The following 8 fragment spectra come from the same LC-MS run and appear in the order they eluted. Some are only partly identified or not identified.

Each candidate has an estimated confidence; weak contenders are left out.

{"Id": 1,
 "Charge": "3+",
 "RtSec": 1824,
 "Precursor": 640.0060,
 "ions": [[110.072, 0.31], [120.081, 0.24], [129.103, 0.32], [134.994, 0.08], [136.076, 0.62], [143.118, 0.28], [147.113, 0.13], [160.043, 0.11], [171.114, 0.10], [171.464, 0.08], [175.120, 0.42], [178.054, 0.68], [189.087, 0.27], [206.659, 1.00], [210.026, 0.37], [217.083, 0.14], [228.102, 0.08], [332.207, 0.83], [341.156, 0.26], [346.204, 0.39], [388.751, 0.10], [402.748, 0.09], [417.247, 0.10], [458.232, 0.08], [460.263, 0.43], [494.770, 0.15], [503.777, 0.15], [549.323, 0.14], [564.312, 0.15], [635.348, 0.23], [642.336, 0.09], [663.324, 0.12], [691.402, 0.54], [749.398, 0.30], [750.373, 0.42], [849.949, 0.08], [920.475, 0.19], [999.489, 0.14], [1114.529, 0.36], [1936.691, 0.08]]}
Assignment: GLVRQHLDSYNAFIER
Assignment confidence: 0.99
Precursor mass error: +5.5 ppm
From protein: DNA-directed RNA polymerase subunit beta (PF1564, Q8U0M3)
Observed mass: 1916.996 Da
Annotated peaks: {"imm(H)": 110.072, "imm(F)": 120.081, "imm(Y)": 136.076, "a2+": 143.118, "b2+": 171.114, "y1+": 175.120, "b6++": 346.204, "b7++": 402.748, "y3+": 417.247, "b8++": 460.263, "b9-H2O++": 494.770, "b9++": 503.777, "y4+": 564.312, "y5+": 635.348, "b11++": 642.336, "b6+": 691.402, "y6+": 749.398, "y8+": 999.489, "y9+": 1114.529}

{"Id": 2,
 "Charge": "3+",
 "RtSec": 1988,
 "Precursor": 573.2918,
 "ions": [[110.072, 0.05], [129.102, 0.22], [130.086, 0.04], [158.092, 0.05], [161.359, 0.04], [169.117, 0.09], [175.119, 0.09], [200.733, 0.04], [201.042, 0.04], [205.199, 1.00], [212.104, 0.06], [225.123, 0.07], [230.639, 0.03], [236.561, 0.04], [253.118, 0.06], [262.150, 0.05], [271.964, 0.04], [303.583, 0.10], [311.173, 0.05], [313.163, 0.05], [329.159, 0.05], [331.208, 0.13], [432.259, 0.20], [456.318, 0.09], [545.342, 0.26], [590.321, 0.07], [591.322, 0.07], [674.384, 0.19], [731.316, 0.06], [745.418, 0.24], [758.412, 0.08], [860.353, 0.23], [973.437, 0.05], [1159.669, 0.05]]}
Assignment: KGEATDEELAELTGVR
Assignment confidence: 0.99
Precursor mass error: +0.3 ppm
From protein: Transcription factor E (tfe, Q8U3H5)
Observed mass: 1716.854 Da
Annotated peaks: {"y1-NH3+": 158.092, "y1+": 175.119, "y3+": 331.208, "y4+": 432.259, "y5+": 545.342, "y6+": 674.384, "b7+": 731.316, "y7+": 745.418, "b8+": 860.353, "b9+": 973.437}

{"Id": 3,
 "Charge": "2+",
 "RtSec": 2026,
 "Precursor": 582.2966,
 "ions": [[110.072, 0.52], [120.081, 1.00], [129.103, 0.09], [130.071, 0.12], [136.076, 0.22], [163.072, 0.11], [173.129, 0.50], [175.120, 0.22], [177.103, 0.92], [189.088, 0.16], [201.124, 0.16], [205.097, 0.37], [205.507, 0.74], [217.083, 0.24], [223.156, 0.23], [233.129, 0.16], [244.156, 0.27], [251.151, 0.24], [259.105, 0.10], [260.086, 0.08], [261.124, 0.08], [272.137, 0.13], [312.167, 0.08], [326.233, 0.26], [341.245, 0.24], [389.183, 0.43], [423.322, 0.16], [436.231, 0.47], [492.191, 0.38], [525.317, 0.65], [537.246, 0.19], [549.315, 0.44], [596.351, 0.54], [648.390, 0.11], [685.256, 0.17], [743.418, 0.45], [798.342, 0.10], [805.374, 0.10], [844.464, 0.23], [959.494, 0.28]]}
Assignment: GFDTFAPVGPR
Assignment confidence: 0.99
Precursor mass error: +1.3 ppm
From protein: 2-hydroxyhepta-2,4-diene-1,7-dioate isomerase (PF1016, Q8U234)
Observed mass: 1162.579 Da
Annotated peaks: {"imm(F)": 120.081, "y1+": 175.120, "a2+": 177.103, "b2+": 205.097, "y3-NH3+": 312.167, "y5+": 525.317, "y6+": 596.351, "y7+": 743.418, "y8+": 844.464, "y9+": 959.494}

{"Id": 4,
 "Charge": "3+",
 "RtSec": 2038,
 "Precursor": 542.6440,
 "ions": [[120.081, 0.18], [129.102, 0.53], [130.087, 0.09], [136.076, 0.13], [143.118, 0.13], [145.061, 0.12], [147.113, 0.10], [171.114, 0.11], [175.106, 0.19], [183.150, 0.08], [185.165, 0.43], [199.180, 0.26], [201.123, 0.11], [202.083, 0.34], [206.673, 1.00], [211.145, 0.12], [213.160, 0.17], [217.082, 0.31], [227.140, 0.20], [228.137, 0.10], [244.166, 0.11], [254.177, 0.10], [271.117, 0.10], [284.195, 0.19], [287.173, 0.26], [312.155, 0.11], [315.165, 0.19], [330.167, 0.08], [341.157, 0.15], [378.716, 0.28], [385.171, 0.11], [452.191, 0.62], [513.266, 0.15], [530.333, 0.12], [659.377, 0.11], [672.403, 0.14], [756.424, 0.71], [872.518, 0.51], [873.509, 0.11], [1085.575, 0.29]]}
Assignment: SGGLLISELPEGTKPK
Assignment confidence: 0.99
Precursor mass error: +4.0 ppm
From protein: DNA processing smf protein homolog (PF1313, Q8U1A8)
Observed mass: 1624.910 Da
Annotated peaks: {"y1-H2O+": 129.102, "y1-NH3+": 130.087, "b2+": 145.061, "y1+": 147.113, "b3+": 202.083, "y2-NH3+": 227.140, "y2+": 244.166, "int GLL": 284.195, "a4+": 287.173, "int ISE-H2O": 312.155, "b4+": 315.165, "int ISE": 330.167, "y7++": 378.716, "int PEGT": 385.171, "int PEGTK": 513.266, "y5+": 530.333, "y6+": 659.377, "y7+": 756.424, "y10+": 1085.575}

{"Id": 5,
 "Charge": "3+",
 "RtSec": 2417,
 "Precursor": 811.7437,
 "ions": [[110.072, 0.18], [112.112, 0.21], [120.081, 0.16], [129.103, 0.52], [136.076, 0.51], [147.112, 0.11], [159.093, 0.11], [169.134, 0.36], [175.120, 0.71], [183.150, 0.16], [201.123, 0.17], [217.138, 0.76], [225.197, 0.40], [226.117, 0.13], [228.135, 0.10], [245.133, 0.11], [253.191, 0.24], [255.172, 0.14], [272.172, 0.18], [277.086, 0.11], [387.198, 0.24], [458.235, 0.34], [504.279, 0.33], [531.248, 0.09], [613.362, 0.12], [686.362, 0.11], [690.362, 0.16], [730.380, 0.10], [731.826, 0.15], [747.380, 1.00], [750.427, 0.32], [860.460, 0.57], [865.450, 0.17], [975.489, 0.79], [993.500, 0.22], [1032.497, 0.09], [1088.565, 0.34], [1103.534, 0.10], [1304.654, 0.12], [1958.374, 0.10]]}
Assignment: IMDSNKETLANQLDIGWTVER
Assignment confidence: 0.99
Precursor mass error: +3.6 ppm
Observed mass: 2432.209 Da
Annotated peaks: {"imm(W)": 159.093, "y1+": 175.120, "int TV": 201.123, "a2+": 217.138, "b2+": 245.133, "y4+": 504.279, "y5+": 690.362, "y6+": 747.380, "y7+": 860.460, "y8+": 975.489, "b9+": 1032.497, "y9+": 1088.565, "b10+": 1103.534}

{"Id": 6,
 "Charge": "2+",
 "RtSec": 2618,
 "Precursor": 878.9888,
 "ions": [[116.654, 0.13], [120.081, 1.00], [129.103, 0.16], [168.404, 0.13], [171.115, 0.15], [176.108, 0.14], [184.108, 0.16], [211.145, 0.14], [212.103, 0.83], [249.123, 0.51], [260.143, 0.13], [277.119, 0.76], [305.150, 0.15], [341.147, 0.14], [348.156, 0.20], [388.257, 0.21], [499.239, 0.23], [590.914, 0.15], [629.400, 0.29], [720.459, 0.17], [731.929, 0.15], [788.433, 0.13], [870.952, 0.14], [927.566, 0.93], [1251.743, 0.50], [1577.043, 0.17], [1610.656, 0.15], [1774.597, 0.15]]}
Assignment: FEAGTPNIGGAIGLAAGIK
Assignment confidence: 0.90
Precursor mass error: +6.3 ppm
From protein: cysteine desulfurase (PF0164, Q8U4C4)
Observed mass: 1755.963 Da
Annotated peaks: {"imm(F)": 120.081, "y1-H2O+": 129.103, "int IG": 171.115, "int PN-CO": 184.108, "int PN": 212.103, "a2+": 249.123, "b2+": 277.119, "b3+": 348.156, "y4+": 388.257, "y7+": 629.400, "y17-H2O++": 731.929, "y11+": 927.566, "y14+": 1251.743}

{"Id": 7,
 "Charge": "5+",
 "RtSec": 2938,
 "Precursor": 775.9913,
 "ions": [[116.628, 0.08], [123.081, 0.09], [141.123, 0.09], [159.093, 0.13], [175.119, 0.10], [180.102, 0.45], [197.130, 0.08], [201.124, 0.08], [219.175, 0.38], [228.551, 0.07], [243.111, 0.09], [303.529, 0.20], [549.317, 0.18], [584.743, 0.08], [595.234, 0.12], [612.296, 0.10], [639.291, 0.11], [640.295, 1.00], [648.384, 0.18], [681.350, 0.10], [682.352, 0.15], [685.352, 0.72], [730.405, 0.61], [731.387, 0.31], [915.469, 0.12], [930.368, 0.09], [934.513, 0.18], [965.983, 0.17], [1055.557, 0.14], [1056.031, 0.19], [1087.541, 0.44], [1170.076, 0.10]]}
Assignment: IM[Oxidation]DSNKETLANQLDIGWTVERHLM[Oxidation]DGDIVLFNR
Assignment confidence: 0.60
Observed mass: 3874.920 Da
Annotated peaks: {"imm(W)": 159.093, "y1+": 175.119, "b2-CH4SO+": 197.130, "y4+": 549.317, "y5+": 648.384, "y15++": 915.469, "y16++": 965.983, "y18++": 1087.541}

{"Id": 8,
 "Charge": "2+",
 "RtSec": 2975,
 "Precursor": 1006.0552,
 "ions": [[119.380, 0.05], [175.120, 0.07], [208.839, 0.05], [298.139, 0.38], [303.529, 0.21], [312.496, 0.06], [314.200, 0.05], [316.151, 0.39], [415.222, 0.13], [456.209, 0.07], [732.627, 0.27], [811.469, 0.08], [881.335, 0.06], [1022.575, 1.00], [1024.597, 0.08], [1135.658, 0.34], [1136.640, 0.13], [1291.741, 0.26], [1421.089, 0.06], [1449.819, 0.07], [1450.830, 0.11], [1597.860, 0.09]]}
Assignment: DTVVFSAGVIPNPLNIAQR
Assignment confidence: 0.90
Precursor mass error: +3.0 ppm
From protein: Ribonuclease J (rnj, Q8U1V4)
Observed mass: 2010.096 Da
Annotated peaks: {"y1+": 175.120, "b3-H2O+": 298.139, "b3+": 316.151, "b4+": 415.222, "y7+": 811.469, "y9+": 1022.575, "y10+": 1135.658, "y12+": 1291.741, "y14+": 1449.819, "y14+ 13C": 1450.830}

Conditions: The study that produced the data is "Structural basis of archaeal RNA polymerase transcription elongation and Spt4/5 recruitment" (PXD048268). The sample derives from Pyrococcus furiosus. The sample: material: His-tag affinity eluate from cell lysate; genotype: His-tagged rpoD (RNA polymerase subunit D); treatment: pulldown bait: His-tagged RNA polymerase; time: 12 hours growth; medium: half-strength SME with yeast extract, peptone, pyruvate; setting: 95 °C, anaerobic. Proteolysis was carried out with trypsin. The instrument was Q Exactive HF.